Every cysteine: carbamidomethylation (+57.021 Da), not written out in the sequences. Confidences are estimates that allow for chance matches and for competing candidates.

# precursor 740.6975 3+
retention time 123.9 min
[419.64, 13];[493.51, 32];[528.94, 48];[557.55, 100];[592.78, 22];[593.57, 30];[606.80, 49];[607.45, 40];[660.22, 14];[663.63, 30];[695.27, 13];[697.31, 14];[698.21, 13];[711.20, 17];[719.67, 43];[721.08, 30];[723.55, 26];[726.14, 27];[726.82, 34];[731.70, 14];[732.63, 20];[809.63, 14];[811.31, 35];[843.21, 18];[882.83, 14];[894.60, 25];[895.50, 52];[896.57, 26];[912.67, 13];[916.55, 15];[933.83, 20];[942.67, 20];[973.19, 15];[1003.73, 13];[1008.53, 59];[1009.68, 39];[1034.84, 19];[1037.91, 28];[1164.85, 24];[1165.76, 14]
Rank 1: (carb)-RHIQEMFAGVIDDEFIEK
How sure: 0.70
Other candidates: nothing close
Observed mass: 2219.071 Da
Identified fragments: b9 2+ = 557.55; y8 = 1008.53; y7 = 895.50; b10 2+ = 606.80; b8 2+ = 528.94; y8 M+1 = 1009.68; b7 2+ = 493.51; b11 2+ = 663.63; b12 2+ = 721.08; b17 2+ = 1037.91; y7 M+1 = 896.57; y16 2+ = 942.67; b14 2+ = 843.21; b16 2+ = 973.19; b15 2+ = 916.55

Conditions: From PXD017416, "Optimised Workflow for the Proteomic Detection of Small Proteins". Sample origin: Bacillus subtilis subsp. subtilis str. 168. Recorded for this sample: strain: 168 trp+; material: cells; extract: Lys-C digest; method: LTQ Orbitrap Elite, CID. MS2 fragmentation method: CID. Fragment m/z values are accurate only to about 0.5.